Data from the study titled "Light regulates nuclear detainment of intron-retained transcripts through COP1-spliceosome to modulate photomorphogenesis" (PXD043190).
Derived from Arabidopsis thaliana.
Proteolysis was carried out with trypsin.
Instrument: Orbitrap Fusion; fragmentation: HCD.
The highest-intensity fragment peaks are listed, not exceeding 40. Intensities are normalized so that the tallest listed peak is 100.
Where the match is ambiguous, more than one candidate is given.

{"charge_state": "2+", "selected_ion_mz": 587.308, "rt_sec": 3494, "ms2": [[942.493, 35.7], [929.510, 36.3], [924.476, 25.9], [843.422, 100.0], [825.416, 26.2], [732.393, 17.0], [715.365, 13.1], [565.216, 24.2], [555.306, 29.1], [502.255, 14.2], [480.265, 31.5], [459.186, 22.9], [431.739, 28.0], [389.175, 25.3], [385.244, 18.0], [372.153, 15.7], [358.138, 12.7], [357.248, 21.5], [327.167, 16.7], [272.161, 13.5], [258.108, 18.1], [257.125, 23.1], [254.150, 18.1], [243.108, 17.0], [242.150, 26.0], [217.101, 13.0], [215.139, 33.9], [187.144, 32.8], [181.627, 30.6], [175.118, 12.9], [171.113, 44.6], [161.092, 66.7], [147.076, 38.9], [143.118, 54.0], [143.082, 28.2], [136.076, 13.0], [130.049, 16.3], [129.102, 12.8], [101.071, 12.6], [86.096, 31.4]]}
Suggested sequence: LTGITGGDQVAAA (99%)
Monoisotopic mass: 1172.6037 Da
Matched intensity: 48%
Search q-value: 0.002
From protein: Sedoheptulose-1,7-bisphosphatase, chloroplastic (At3g55800, P46283)
Taxon: Arabidopsis thaliana
Precursor neutral mass: 1172.601 Da
Matched peaks: {"161.092": "y2 +AA", "215.139": "b2 +LT", "272.161": "b3 +G", "385.244": "b4 +I", "715.365": "b8", "843.422": "b9 +Q", "942.493": "b10 +V", "143.082": "y2-H2O", "254.150": "b3-H2O", "825.416": "b9-H2O", "924.476": "b10-H2O", "187.144": "a2", "357.248": "a4", "242.150": "int VAA", "358.138": "int GGDQ", "86.096": "immonium L/I", "101.071": "immonium Q"}